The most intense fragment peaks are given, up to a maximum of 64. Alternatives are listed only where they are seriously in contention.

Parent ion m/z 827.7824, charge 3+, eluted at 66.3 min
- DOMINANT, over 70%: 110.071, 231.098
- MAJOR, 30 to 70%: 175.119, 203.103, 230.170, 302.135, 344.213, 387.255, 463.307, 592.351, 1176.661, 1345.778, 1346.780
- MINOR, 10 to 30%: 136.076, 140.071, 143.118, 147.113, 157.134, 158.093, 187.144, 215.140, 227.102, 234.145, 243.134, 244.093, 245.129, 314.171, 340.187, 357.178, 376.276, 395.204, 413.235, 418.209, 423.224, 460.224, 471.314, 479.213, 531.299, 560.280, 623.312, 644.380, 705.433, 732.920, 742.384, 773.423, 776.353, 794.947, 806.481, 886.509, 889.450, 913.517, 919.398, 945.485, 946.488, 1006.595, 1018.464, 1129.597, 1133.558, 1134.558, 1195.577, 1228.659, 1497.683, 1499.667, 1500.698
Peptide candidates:
1. TEALELQDVHPELTVTIESK(tmt), 0.90
Bond coverage: 9 of 19
Protein match: Zinc finger protein 318 (ZNF318, Q5VUA4)
Observed mass: 2480.325 Da
Order not fixed by the main ion series: T1-E2, L4-H10, P11-L13, T14-V15
Explained peaks: 110.071 is imm. H, 203.103 is a2+, 230.170 is intact tag, 231.098 is b2+, 302.135 is b3+, 314.171 is int(EAL), 340.187 is int(PEL), 344.213 is y4-H2O++, 357.178 is int(LQD), 376.276 is y1+, 463.307 is y2+, 592.351 is y3+, 705.433 is y4+, 732.920 is y11-H2O++, 806.481 is y5+, 1006.595 is y7+, 1345.778 is y10+, 1346.780 is y10+ isotope

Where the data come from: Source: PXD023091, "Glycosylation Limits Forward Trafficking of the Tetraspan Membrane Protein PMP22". The specimen is from Homo sapiens. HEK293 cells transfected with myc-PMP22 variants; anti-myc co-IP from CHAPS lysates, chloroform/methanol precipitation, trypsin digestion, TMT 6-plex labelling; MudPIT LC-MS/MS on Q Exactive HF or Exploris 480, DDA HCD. Conditions of this sample: strain: HEK293; material: cell lysate; treatment: anti-myc co-immunoprecipitation (PMP22 bait); extract: anti-myc immunoprecipitate; method: TMT 6-plex, MudPIT LC-MS/MS. Digestion enzyme: trypsin. Fragmentation type: HCD.